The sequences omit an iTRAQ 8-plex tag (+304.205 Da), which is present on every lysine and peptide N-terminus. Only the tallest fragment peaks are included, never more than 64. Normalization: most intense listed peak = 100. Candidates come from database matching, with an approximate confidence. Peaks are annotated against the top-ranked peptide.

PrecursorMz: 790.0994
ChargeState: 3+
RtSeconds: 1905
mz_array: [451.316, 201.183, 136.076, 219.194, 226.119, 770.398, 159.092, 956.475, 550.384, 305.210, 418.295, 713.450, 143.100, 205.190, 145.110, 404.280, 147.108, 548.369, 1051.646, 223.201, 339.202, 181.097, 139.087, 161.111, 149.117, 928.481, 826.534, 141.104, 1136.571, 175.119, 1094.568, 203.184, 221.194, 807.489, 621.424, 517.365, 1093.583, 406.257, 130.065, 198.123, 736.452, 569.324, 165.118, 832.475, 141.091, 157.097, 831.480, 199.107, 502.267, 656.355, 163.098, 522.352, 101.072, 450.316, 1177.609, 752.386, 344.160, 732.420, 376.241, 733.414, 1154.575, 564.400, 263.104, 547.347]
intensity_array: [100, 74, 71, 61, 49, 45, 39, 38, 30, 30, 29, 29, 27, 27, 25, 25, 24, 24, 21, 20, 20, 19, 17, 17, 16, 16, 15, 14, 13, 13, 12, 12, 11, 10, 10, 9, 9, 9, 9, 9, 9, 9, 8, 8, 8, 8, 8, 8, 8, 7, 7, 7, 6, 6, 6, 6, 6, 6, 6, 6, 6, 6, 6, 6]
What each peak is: 451.316 y1, 550.384 y2, 713.450 y3, 826.534 y4, 1051.646 y6, 406.257 b1, 569.324 b2, 656.355 b3, 770.398 b4, 956.475 b5, 1154.575 b7, 752.386 b4-18, 1136.571 b7-18, 928.481 a5, 339.202 int PQL, 502.267 int YPQL, 101.072 immonium Q, 136.076 immonium Y, 159.092 immonium W, 305.210 intact tag
Likeliest peptide: TYSNWPTYPQLYVK
Reliability: very high
PTMs: only the fixed ones | Bonds covered: 11 of 13 | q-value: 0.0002 | From protein: Glutaredoxin 3 (A0A3Q1FIE8) | Protein positions: 285-298 | Order not fixed by the main ion series: P6-T7, P9-Q10

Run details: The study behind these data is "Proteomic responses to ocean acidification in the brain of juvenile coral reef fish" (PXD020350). Sample organism: Acanthochromis polyacanthus. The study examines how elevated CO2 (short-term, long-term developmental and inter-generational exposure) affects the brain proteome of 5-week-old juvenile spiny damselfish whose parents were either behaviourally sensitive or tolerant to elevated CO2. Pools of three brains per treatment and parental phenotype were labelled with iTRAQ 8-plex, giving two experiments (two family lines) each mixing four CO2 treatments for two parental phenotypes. Sample details: material: whole brain; time: juvenile, 5 weeks old; extract: protein, tryptic peptides, SCX fractionated; mixed channels: control and elevated CO2 (short-term, long-term, inter-generational) for sensitive and tolerant parental phenotypes. Protease used: trypsin. Run on Q Exactive HF.